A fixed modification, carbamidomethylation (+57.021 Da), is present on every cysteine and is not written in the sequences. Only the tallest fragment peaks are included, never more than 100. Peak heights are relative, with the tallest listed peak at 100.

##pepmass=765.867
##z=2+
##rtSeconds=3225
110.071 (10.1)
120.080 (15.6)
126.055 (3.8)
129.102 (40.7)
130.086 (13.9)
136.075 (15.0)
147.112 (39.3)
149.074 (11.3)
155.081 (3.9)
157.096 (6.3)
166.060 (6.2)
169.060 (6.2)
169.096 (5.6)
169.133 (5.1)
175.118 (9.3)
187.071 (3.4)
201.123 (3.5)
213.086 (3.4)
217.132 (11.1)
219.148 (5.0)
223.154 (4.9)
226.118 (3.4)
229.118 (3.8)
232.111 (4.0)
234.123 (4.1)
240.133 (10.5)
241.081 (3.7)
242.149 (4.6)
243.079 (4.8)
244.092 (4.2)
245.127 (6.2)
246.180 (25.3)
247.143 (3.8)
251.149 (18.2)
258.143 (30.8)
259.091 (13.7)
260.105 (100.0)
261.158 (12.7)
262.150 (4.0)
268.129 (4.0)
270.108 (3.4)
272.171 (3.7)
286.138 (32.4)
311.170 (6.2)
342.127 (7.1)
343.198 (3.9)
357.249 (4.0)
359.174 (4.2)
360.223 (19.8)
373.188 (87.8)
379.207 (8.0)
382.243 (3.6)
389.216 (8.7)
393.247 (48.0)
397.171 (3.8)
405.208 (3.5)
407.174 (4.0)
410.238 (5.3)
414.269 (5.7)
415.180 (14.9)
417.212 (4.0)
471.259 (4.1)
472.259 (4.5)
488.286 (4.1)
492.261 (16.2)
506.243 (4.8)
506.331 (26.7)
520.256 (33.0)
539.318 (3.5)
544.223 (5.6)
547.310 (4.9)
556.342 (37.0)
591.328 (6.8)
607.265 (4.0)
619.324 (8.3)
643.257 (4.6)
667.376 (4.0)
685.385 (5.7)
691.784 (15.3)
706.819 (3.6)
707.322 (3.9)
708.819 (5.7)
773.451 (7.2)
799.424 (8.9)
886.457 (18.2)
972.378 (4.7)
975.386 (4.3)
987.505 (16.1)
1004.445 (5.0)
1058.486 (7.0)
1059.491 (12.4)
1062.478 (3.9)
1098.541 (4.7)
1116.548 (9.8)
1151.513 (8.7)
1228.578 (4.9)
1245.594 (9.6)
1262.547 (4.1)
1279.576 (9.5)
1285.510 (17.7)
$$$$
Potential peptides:
  [Acetyl]-SGVEETSNEPVNVK, probability 99%
Calculated monoisotopic mass: 1529.7209 Da | Share of listed intensity explained: 33% | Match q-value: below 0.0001 | Neutral mass: 1529.719 Da | Residues whose order the peaks leave open: S1-G2, P10-V11
Fragment assignments: y1 (147.112), y2 (246.180), y3 (360.223), y5 (556.342), y6 (685.385), y7 (799.424), y8 (886.457), y9 (987.505), y10 (1116.548), y11 (1245.594), b2 (187.071), b3 (286.138), b4 (415.180), b5 (544.223), b9 (975.386), y1-H2O (129.102), y1-NH3 (130.086), y3-NH3 (343.198), y5-NH3 (539.318), y6-H2O (667.376), y10-H2O (1098.541), b2-H2O (169.060), b3-H2O (268.129), b4-H2O (397.171), a3 (258.143), PVN internal (311.170), PVNV internal (410.238)

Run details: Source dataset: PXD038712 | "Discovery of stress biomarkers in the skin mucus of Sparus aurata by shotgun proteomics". The sample was sourced from Sparus aurata. Sample conditions: material: skin mucus; treatment: hypoxia. The protease used was trypsin. Spectra were acquired on Q Exactive.